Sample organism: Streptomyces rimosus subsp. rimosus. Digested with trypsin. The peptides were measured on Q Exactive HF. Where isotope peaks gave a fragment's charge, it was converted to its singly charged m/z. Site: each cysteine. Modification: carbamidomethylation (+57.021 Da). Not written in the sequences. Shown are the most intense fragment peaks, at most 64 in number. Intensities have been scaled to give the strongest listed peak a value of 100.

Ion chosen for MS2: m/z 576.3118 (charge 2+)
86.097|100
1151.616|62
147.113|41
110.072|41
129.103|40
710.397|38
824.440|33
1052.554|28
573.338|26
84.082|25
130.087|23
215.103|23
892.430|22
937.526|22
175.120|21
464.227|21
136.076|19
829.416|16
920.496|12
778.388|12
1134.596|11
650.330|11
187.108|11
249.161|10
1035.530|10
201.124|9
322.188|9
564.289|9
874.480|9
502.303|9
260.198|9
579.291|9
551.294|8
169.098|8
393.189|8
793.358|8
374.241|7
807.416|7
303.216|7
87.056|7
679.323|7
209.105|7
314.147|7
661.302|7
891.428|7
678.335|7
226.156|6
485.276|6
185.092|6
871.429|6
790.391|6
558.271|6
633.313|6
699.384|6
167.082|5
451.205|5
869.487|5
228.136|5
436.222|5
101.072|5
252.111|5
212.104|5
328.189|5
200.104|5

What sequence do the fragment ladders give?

The precursor sits at m/z 576.3118 with charge 2+, so the neutral mass is 1150.609 Da.

y series, read from the C-terminus, beginning at water plus a proton (19.018):
y1 147.113: +128.095 = K
y2 260.198: +113.085 = L/I
y3 374.241: +114.043 = N
y4 502.303: +128.062 = Q
y5 573.338: +71.035 = A
y6 710.397: +137.059 = H
y7 824.440: +114.043 = N
y8 937.526: +113.086 = L/I
y9 1052.554: +115.028 = D
Interval from the last y ion to the full peptide (MH+): 99.06 = V

b series from the N-terminal end, starting value H+ (1.007):
b2 215.103: +214.096 = possibly D + V (order not shown)
b3 328.189: +113.086 = L/I
b5 579.291: +251.102 = possibly H + N (order not shown)
b6 650.330: +71.039 = A
b7 778.388: +128.058 = Q
b8 892.430: +114.042 = N
Gap between the last b ion and the whole peptide (MH+, less water): 241.18 = possibly K + L/I (order not shown)

The spectrum matches VDLNHAQNIK, whose calculated mass is 1150.609 Da. The steps do not tell L from I, so the letters chosen there are not shown by the ladders.

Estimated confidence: very high, 99%
Peak annotations: [(147.113, "y1"), (260.198, "y2"), (374.241, "y3"), (502.303, "y4"), (573.338, "y5"), (710.397, "y6"), (824.440, "y7"), (937.526, "y8"), (1052.554, "y9"), (215.103, "b2"), (328.189, "b3"), (579.291, "b5"), (650.330, "b6"), (778.388, "b7"), (892.430, "b8"), (129.103, "y1-H2O"), (130.087, "y1-NH3"), (485.276, "y4-NH3"), (807.416, "y7-NH3"), (920.496, "y8-NH3"), (1035.530, "y9-NH3"), (187.108, "a2"), (551.294, "a5"), (1151.616, "prec"), (200.104, "int AQ"), (209.105, "int HA"), (228.136, "int LN"), (252.111, "int NH"), (314.147, "int AQN"), (451.205, "int NHAQ"), (84.082, "immonium K-NH3"), (86.097, "immonium L/I"), (87.056, "immonium N"), (101.072, "immonium Q"), (110.072, "immonium H")]